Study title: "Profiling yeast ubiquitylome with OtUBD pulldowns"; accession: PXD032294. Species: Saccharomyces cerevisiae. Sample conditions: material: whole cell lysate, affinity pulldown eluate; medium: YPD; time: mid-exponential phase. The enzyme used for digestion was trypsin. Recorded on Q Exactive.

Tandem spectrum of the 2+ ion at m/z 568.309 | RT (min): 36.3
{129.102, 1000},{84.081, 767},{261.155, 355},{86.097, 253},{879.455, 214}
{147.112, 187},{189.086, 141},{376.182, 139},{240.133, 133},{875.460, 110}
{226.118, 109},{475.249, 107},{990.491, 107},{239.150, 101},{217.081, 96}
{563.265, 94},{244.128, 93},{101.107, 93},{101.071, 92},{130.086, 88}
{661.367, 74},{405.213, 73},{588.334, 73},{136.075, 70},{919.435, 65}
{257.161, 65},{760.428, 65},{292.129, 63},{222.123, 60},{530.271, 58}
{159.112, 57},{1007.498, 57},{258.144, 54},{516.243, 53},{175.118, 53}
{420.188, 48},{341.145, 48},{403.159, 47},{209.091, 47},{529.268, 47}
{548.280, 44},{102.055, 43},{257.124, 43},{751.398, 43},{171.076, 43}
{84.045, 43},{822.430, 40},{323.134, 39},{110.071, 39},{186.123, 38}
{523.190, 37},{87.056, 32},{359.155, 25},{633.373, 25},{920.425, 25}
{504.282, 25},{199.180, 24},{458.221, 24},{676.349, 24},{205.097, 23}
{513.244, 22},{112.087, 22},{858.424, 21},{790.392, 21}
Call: KQGAYIVDNK [0.99]
Mods: none | Explained intensity: 77% | Backbone bonds with an ion: 8 of 9 | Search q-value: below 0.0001 | From protein: Chitin synthase 3 (CHS3, P29465) | Position in protein: 483-492 | Taxon: Saccharomyces cerevisiae | Residues whose order the peaks leave open: K1-Q2
Marked peaks:
{129.102, 1000} "y1-H2O",{84.081, 767} "immonium K-NH3",{261.155, 355} "y2",{86.097, 253} "immonium L/I",{879.455, 214} "y8"
{147.112, 187} "y1",{189.086, 141} "?",{376.182, 139} "y3",{240.133, 133} "b2-NH3",{875.460, 110} "b8"
{226.118, 109} "?",{475.249, 107} "y4",{990.491, 107} "y9-NH3",{239.150, 101} "b2-H2O",{217.081, 96} "?"
{563.265, 94} "?",{244.128, 93} "y2-NH3",{101.107, 93} "a1",{101.071, 92} "immonium Q",{130.086, 88} "y1-NH3"
{661.367, 74} "b6",{405.213, 73} "internal GAYI",{588.334, 73} "y5",{136.075, 70} "immonium Y",{919.435, 65} "?"
{257.161, 65} "b2",{760.428, 65} "b7",{292.129, 63} "internal GAY",{222.123, 60} "?",{530.271, 58} "b5-H2O"
{159.112, 57} "?",{1007.498, 57} "?",{258.144, 54} "?",{516.243, 53} "?",{175.118, 53} "?"
{420.188, 48} "internal QGAY",{341.145, 48} "?",{403.159, 47} "?",{209.091, 47} "?",{529.268, 47} "?"
{548.280, 44} "b5",{102.055, 43} "?",{257.124, 43} "internal QGA",{751.398, 43} "y6",{171.076, 43} "?"
{84.045, 43} "immonium Q-NH3",{822.430, 40} "y7",{323.134, 39} "?",{110.071, 39} "?",{186.123, 38} "?"
{523.190, 37} "?",{87.056, 32} "immonium N",{359.155, 25} "y3-NH3",{633.373, 25} "a6",{920.425, 25} "?"
{504.282, 25} "?",{199.180, 24} "?",{458.221, 24} "y4-NH3",{676.349, 24} "?",{205.097, 23} "?"
{513.244, 22} "?",{112.087, 22} "?",{858.424, 21} "b8-NH3",{790.392, 21} "?"